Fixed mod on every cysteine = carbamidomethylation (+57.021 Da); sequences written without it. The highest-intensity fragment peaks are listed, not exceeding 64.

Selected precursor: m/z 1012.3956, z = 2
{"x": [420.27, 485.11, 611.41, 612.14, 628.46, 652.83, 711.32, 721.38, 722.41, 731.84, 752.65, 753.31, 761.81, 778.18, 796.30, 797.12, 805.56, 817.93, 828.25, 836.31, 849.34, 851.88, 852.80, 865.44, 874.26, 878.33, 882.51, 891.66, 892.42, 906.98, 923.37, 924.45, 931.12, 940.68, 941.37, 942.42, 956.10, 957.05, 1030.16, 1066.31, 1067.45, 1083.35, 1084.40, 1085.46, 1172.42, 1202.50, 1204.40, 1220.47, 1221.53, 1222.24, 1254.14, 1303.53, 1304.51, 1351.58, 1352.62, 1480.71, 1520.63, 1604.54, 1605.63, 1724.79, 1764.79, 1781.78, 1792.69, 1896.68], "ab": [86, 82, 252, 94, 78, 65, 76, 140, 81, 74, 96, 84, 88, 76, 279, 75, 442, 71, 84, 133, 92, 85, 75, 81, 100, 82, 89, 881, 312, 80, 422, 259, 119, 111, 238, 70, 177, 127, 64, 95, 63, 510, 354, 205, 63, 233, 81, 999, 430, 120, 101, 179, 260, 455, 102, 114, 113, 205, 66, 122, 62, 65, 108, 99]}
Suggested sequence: IEGDEEMHCSDD[Dehydrated]GFWSK
Match probability: 80%
Alternatives: something else (confidence 20%)
Neutral mass: 2022.777 Da
Peaks accounted for: 420.27 y(3), 721.38 y(6), 722.41 y(6) M+1, 731.84 y(12)-H2O++, 796.30 y(13)-H2O++, 805.56 y(13)++, 836.31 y(7), 882.51 y(15)-H2O++, 891.66 y(15)++, 923.37 y(8), 924.45 y(8) M+1, 941.37 b(8), 942.42 b(8) M+1, 956.10 y(16)++, 1066.31 y(9)-NH3, 1067.45 y(9)-NH3 M+1, 1083.35 y(9), 1084.40 y(9) M+1, 1202.50 y(10)-H2O, 1220.47 y(10), 1221.53 y(10) M+1, 1303.53 b(11), 1351.58 y(11), 1352.62 y(11) M+1, 1480.71 y(12), 1604.54 b(14), 1605.63 b(14) M+1, 1724.79 y(14), 1781.78 y(15)

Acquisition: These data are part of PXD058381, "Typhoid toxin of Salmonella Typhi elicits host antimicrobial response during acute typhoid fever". The sample derives from Homo sapiens. Recorded for this sample: material: blood plasma, immunodepleted of 14 abundant proteins. Cleaved with trypsin. MS/MS on LTQ Orbitrap Elite, fragmentation by CID. Expect fragment mass errors of up to 0.5 m/z.